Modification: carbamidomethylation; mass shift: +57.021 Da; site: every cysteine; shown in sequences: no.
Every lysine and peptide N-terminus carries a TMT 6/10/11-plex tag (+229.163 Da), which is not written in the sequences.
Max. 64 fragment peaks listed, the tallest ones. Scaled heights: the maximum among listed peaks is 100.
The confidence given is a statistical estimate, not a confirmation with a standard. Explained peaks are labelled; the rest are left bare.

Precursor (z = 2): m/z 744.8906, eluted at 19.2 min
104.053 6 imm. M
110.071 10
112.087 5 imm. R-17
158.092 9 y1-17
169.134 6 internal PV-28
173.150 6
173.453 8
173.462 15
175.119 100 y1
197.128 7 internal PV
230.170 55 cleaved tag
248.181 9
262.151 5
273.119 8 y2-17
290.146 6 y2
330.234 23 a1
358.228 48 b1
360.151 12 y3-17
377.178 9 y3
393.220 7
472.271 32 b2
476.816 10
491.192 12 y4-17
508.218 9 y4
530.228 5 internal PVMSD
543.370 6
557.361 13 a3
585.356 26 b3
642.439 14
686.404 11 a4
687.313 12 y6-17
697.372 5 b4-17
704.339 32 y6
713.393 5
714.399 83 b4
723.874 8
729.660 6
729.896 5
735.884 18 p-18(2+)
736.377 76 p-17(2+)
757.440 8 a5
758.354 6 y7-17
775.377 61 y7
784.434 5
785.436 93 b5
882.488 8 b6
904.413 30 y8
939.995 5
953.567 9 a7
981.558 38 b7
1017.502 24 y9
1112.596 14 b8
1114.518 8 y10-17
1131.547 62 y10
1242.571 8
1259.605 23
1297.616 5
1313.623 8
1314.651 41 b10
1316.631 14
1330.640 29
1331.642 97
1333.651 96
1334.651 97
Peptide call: QNLEAPVMSDR - 99%
Chemical formula: C59[13C]4H106N17[15N]O21S; Theoretical neutral mass: 1487.7605 Da; Matched intensity: 67%; Organism: Homo sapiens; Order taken from the database: none

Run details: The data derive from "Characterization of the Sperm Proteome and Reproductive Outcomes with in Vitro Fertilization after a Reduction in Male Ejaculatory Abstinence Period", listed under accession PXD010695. Biological source: Homo sapiens. Experimental condition: material: sperm from semen; clinical group: normal. Cleavage enzyme: trypsin. Setup: Orbitrap Fusion, HCD.